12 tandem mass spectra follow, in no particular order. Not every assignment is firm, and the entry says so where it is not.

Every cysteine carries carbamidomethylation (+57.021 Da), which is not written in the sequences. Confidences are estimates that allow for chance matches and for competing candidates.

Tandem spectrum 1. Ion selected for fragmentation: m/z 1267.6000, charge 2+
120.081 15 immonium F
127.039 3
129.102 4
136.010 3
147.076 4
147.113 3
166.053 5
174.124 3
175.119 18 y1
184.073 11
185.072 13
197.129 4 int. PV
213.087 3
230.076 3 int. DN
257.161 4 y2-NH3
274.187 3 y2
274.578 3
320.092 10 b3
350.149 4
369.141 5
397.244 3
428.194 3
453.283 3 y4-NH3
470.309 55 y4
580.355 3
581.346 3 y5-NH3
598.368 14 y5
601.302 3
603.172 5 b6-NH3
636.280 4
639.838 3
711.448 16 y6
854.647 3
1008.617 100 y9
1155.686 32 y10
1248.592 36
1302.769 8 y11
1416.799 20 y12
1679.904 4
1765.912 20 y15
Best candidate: GDM(ox)ADNFSFDNFFPTVLQPVVR at M+2 (99%)
Backbone bonds with an ion: 11 of 21; Neutral mass: 2533.185 Da (M+2 peak)

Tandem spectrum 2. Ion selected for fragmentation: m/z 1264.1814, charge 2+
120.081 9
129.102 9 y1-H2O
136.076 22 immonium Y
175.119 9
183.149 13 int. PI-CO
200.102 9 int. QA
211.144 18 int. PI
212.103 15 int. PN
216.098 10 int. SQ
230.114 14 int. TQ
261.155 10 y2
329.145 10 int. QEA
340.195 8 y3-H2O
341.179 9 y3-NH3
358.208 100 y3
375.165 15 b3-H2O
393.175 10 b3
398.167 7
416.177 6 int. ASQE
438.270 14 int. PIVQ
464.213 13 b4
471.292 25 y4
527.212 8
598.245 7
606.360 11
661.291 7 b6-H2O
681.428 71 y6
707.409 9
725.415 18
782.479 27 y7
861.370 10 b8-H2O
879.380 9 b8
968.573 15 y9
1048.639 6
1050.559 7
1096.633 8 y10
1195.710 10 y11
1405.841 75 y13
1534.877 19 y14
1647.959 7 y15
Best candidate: YTQASQEALEPIVQSVTPILPNK at M+1 (99%)
Backbone bonds with an ion: 13 of 22; From protein: THO complex subunit 2 (LOC118263305, A0A9R0CW04); Neutral mass: 2526.348 Da (M+1 peak)

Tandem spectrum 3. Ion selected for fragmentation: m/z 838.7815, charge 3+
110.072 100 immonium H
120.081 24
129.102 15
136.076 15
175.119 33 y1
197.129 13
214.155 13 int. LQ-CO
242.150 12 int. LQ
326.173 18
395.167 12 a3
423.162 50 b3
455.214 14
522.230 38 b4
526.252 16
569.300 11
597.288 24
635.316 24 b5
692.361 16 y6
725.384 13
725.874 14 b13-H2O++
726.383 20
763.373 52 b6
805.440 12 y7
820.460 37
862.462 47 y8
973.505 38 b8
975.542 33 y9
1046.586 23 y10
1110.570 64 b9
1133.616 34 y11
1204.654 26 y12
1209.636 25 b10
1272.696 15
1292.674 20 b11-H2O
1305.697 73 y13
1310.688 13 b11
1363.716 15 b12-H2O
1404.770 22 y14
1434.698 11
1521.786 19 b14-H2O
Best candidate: (fo)-QEHVLQPLHVTASALGLSTETVR (90%)
Backbone bonds with an ion: 15 of 22; From protein: T-complex protein 1 subunit delta (LOC118281587, A0A2H1V5C0); Neutral mass: 2513.323 Da

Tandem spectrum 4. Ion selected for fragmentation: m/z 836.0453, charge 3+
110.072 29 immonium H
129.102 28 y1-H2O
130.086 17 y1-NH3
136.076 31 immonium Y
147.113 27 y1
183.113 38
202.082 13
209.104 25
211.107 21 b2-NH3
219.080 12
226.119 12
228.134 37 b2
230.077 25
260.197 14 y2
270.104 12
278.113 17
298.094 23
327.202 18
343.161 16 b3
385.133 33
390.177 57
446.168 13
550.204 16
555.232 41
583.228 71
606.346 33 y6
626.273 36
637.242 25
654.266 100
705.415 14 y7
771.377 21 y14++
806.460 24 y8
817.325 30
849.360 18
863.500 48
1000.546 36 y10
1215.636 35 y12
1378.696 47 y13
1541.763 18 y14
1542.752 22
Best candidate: LNDNSSDSMYYSQGHTVSGTTLK at M+1 (99%)
Backbone bonds with an ion: 11 of 22; From protein: Mediator of RNA polymerase II transcription subunit 24 (LOC118277876, A0A2H1WYQ2); Neutral mass: 2505.114 Da (M+1 peak)

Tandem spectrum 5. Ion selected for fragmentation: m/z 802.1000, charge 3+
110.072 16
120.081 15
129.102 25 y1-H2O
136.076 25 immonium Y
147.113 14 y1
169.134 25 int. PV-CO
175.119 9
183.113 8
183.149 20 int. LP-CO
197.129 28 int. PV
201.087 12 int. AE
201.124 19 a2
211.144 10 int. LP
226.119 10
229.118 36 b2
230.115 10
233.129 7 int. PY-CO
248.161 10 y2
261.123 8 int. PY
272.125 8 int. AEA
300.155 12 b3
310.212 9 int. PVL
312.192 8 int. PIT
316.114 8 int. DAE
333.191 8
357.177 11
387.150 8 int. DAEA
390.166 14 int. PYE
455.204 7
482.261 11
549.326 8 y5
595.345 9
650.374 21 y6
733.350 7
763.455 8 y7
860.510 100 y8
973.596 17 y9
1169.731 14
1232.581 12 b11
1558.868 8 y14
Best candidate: IDAEATNKPYEPVLPITTSITK at M+3 (95%)
Backbone bonds with an ion: 11 of 21; Neutral mass: 2403.278 Da (M+3 peak)

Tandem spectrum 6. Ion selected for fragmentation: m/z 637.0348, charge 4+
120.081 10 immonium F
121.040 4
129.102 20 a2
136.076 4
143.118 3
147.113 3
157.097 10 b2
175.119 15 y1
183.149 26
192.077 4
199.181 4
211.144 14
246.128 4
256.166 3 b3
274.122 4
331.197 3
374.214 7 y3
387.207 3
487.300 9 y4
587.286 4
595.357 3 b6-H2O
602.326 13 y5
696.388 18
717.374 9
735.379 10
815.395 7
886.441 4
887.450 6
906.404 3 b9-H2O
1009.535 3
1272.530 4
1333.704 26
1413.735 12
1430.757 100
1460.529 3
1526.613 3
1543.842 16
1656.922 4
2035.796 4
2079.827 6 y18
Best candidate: GVVPLFGSEDECTTQGLDDLAQR with a calcium ion in place of two protons (+37.947 Da); the site is not settled (40%)
Neutral mass: 2544.110 Da

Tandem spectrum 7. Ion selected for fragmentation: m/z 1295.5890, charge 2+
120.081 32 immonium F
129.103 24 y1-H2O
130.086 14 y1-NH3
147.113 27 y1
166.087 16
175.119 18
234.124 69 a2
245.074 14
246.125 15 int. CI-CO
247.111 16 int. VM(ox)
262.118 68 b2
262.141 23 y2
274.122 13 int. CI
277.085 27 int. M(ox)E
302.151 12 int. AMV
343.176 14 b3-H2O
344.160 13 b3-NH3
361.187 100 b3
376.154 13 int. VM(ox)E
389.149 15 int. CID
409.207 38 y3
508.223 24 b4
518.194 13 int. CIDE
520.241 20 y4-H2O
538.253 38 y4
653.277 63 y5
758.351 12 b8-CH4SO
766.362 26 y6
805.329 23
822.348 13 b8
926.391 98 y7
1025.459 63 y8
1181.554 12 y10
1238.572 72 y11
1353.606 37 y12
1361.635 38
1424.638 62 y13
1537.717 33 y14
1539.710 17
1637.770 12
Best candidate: NFVM(ox)EGGAMVLADGGVVCIDEFDK at M+1 (98%)
Backbone bonds with an ion: 17 of 23; Neutral mass: 2589.163 Da (M+1 peak)

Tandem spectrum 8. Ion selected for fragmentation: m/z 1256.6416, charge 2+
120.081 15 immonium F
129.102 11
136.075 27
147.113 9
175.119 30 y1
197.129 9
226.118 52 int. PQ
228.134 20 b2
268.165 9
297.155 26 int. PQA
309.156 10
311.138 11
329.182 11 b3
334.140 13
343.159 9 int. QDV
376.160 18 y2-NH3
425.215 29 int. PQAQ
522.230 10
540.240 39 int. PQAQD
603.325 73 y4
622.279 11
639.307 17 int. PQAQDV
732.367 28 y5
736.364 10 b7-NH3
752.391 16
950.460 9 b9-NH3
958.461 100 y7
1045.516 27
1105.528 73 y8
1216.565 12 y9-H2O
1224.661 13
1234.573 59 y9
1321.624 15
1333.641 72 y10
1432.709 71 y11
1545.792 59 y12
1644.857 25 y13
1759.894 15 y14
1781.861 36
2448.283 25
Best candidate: LNTPQAQDVIVVEFPEEPLW(diox)R (90%)
Backbone bonds with an ion: 13 of 20; Neutral mass: 2511.269 Da

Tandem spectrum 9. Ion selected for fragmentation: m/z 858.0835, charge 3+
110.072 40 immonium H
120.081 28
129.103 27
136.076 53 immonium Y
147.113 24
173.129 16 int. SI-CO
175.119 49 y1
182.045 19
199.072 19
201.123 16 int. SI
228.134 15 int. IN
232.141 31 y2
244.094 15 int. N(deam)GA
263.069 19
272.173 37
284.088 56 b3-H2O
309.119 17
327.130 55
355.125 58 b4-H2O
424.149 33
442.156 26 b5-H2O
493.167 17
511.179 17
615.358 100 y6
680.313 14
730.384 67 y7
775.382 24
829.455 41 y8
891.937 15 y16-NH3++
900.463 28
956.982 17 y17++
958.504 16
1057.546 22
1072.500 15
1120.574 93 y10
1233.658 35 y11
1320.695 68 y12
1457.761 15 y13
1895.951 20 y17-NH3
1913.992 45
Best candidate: EN(deam)GASSIINNNHSIYQVDGNVIGR (90%)
Backbone bonds with an ion: 10 of 23; From protein: GATOR complex protein Iml1 isoform X1 (LOC118267237, A0A9R0E3W5); Neutral mass: 2571.229 Da

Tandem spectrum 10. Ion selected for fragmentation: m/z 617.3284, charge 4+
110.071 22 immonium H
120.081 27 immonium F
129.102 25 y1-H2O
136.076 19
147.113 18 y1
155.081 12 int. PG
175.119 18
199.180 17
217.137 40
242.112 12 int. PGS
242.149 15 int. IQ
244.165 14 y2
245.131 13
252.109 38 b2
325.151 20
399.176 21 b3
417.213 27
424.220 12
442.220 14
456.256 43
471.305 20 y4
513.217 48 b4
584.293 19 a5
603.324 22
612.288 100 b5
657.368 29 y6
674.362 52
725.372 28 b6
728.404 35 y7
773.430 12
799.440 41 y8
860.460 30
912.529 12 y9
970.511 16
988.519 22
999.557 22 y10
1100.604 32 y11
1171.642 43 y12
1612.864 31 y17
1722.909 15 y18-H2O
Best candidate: NHFNVIQPGSTVATSLAAGEARPK at M+1 (99%)
Backbone bonds with an ion: 16 of 23; From protein: Double-strand break repair protein (LOC118263515, A0A2H1WIB5); Neutral mass: 2465.284 Da (M+1 peak)

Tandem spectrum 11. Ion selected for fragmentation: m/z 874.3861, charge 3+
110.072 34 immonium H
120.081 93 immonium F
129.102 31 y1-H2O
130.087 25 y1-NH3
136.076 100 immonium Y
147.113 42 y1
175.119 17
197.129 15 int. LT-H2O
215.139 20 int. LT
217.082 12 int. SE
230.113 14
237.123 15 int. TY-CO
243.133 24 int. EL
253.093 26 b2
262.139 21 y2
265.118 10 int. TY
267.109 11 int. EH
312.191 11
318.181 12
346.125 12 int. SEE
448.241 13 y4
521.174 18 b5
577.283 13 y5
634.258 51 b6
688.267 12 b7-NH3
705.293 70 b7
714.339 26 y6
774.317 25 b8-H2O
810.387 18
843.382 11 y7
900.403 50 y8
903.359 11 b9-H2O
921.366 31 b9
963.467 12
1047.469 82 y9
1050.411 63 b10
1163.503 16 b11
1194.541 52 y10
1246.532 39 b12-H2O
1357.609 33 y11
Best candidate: DHD(-h2o)GNLASEELTYFFGEHESVDK (85%)
Backbone bonds with an ion: 17 of 22; From protein: Glucosidase 2 subunit beta (LOC118269710, A0A2H1VSG9); Neutral mass: 2620.136 Da

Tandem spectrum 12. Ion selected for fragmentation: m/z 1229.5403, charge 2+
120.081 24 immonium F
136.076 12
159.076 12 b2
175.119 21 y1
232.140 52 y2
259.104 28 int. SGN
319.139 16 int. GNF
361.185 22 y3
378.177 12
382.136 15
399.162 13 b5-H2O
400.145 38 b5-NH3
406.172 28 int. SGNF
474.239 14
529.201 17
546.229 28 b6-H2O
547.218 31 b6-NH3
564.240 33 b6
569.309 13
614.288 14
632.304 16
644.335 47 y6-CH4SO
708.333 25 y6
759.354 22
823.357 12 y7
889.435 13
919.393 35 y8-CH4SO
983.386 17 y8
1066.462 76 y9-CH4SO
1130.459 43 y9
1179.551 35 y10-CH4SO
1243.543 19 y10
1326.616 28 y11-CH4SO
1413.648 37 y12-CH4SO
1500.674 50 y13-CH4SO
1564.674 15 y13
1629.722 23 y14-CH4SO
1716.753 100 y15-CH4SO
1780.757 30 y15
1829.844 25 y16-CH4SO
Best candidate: SASGNFISESSFIFCDTM(ox)VEGR at M+1 (99%)
Backbone bonds with an ion: 12 of 21; Neutral mass: 2457.066 Da (M+1 peak)

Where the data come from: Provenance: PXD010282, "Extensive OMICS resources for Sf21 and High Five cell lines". The study's record names Spodoptera frugiperda and Trichoplusia ni. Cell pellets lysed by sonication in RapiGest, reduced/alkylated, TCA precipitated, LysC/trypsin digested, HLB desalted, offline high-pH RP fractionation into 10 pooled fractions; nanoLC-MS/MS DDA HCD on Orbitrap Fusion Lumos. The protease used was trypsin. Processing: isotope clusters collapsed and converted to charge 1; other peaks left as measured.